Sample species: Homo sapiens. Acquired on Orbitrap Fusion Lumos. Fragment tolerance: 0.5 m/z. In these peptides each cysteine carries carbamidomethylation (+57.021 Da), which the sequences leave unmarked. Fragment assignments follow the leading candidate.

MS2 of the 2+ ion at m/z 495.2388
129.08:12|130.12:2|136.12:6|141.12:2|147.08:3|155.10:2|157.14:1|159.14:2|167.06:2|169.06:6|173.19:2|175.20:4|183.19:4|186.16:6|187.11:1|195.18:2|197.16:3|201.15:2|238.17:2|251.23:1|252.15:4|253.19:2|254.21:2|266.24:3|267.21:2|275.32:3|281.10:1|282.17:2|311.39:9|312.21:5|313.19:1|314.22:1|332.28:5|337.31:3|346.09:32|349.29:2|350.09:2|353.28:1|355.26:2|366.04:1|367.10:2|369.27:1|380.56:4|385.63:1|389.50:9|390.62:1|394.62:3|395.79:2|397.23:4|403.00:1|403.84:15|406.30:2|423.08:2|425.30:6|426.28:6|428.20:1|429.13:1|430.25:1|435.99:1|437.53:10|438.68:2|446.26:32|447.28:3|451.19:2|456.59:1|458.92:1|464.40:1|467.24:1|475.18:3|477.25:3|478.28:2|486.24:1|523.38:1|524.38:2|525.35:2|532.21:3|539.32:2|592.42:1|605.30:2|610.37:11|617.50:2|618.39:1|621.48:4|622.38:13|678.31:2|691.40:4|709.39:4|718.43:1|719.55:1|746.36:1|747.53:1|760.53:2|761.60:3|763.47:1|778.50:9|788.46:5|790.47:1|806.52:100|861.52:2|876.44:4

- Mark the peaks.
    147.08 y1 +K
  275.32 y2 +K
  332.28 y3 +G
  610.37 y5 +DY
  709.39 y6 +V
  876.44 y7 +S[Phospho]
  129.08 y1-H2O
  691.40 y6-H2O
  778.50 y7-H3PO4
  183.19 b2-H3PO4
  282.17 b3-H3PO4
  397.23 b4-H3PO4
  477.25 b4-H2O
  446.26 precursor-H3PO4++
  136.12 imm. Y

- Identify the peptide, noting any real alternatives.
  LS[Phospho]VDYGKK (prob. 0.99)

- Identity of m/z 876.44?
  Assignment for m/z 876.44: y7, i.e. the last 7 residues (SVDYGKK), charge 1+.

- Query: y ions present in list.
  y1, y2, y3, y5, y6 and y7.

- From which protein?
  Tubulin alpha-1A chain (TUBA1A, Q71U36), residues 157 to 164; it is shared, with other genes numbering 5.